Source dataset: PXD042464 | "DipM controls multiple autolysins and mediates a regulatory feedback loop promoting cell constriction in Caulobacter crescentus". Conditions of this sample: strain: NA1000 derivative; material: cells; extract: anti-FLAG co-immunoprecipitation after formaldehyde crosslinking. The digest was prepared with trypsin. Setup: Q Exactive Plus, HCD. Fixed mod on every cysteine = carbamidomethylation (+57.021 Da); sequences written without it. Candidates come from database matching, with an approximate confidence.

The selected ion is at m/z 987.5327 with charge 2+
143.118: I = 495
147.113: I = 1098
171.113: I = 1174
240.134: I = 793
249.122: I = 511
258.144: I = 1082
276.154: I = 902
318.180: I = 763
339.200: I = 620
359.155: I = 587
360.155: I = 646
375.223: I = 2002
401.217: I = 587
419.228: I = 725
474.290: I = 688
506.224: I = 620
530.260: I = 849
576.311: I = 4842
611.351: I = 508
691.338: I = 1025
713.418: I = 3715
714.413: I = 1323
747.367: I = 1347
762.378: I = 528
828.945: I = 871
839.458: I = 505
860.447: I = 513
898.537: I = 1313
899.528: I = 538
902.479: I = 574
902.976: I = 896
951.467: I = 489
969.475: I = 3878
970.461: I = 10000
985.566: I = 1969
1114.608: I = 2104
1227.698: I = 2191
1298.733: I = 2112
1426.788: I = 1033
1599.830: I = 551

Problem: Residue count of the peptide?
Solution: The peptide is 19 residues long.

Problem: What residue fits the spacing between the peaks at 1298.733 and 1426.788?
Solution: The difference is 128.055, which corresponds to glutamine (Q), residue mass 128.059.

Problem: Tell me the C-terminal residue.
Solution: Lysine, i.e. K.

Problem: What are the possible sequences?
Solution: AVFTEQALESGKPAAVVEK
P(correct): 99%

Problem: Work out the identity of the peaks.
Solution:
143.12: a_2
147.11: y_1
171.11: b_2
240.13: int. PAA
249.12: int. FT
258.14: y_2-H2O
276.15: y_2
318.18: b_3
339.20: int. PAAV
359.16: int. TEQ
375.22: y_3
401.22: b_4-H2O
419.23: b_4
474.29: y_4
506.22: int. FTEQ
530.26: b_5-H2O
713.42: y_7
747.37: b_7
828.95: y_16 2+
860.45: b_8
898.54: y_9
902.48: y_17 2+
902.98: y_17 2+ M+1
985.57: y_10
1114.61: y_11
1227.70: y_12
1298.73: y_13
1426.79: y_14
1599.83: b_16

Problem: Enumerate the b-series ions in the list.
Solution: b2, b3, b4, b7, b8 and b16.

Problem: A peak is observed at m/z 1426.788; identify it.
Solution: The ion observed at m/z 1426.788 is y_14. It represents the last 14 residues (QALESGKPAAVVEK), charge 1+.

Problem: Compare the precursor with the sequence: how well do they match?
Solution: Since the calculated m/z is 987.5308, the error works out to +2.0 ppm.